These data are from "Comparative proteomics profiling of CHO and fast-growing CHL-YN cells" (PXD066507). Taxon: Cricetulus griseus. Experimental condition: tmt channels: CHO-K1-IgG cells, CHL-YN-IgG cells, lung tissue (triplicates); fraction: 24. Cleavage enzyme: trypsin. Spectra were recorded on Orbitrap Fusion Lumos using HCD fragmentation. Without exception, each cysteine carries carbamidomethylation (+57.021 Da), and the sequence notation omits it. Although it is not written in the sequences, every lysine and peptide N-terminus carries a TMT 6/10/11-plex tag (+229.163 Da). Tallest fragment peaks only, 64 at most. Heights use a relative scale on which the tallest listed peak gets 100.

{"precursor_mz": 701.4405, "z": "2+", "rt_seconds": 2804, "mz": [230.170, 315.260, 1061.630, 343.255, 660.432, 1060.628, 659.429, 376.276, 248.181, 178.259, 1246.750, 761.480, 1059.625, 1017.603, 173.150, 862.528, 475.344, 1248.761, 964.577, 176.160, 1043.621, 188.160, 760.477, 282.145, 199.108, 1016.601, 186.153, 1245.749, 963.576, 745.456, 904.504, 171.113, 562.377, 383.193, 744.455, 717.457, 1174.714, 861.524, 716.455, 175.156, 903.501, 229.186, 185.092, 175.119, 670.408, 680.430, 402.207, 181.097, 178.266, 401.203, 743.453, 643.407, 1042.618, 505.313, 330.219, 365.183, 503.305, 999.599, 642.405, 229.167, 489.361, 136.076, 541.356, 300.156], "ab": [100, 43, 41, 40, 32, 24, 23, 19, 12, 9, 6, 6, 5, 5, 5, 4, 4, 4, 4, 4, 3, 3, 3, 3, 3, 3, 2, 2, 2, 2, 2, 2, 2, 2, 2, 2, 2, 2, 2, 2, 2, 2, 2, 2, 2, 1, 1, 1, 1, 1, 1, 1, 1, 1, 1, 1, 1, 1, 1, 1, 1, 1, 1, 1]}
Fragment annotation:
376.276 y1 +K
475.344 y2 +V
562.377 y3 +S
659.429 y4 +P
330.219 y4++
760.477 y5 +T
861.524 y6 +T
1059.625 y8 +PT
343.255 b1 +I
541.356 b3 +PT
642.405 b4 +T
743.453 b5 +T
315.260 a1
282.145 internal PTT-H2O
300.156 internal PTT
401.203 internal PTTT
230.170 tag ion
Top hit: IPTTTPSVK
Reliability: very strong
Formula: C58[13C]8H114N12[15N]2O18 | Calculated mass: 1400.8645 Da | Explained intensity: 54% | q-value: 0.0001 | Measured neutral mass: 1400.866 Da